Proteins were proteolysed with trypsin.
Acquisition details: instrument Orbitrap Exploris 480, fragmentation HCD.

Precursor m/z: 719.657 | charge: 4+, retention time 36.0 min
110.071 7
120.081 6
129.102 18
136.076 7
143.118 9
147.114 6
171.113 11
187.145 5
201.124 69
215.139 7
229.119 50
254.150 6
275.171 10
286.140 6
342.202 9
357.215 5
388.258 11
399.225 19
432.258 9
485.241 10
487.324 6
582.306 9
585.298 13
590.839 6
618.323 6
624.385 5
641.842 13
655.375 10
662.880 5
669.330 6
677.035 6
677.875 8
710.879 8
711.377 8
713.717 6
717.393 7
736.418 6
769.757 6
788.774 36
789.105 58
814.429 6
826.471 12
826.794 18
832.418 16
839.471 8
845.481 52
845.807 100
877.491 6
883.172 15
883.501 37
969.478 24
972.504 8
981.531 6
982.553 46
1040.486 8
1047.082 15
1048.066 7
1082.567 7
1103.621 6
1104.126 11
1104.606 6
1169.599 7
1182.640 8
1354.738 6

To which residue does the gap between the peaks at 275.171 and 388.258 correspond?
Observed difference: 113.087. Matching residue: leucine or isoleucine (L/I). Residue mass: 113.084.

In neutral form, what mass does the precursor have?
Taking the proton mass 1.00728 off the m/z and then multiplying by 4 gives 2874.599 Da.

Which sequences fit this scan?
DLIGLGTLEPIKRDPYIEDIHVIGAK - near certain, 99%

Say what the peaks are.
H immonium 110.071
y1-H2O 129.102
Y immonium 136.076
IG-CO internal 143.118
y1 147.114
IG internal 171.113
TL-CO internal 187.145
a2 201.124
TL internal 215.139
b2 229.119
y3 275.171
b3 342.202
y4 388.258
b4 399.225
y5 487.324
y6 624.385
y17^3 655.375
y12^2 677.875
b19^3 713.717
y20^3 769.757
y21^3 788.774
y21^3 isotope 789.105
y22^3 826.471
y23^3 845.481
y15^2 877.491
y24^3 883.172
y24^3 isotope 883.501
y9 981.531
y17^2 982.553
y18^2 1047.082
y19^2 1103.621
y19^2 isotope 1104.126
y21^2 1182.640
y12 1354.738

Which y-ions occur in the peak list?
y1, y3, y4, y5, y6, y9, y12, y15, y17, y18, y19, y20, y21, y22, y23 and y24.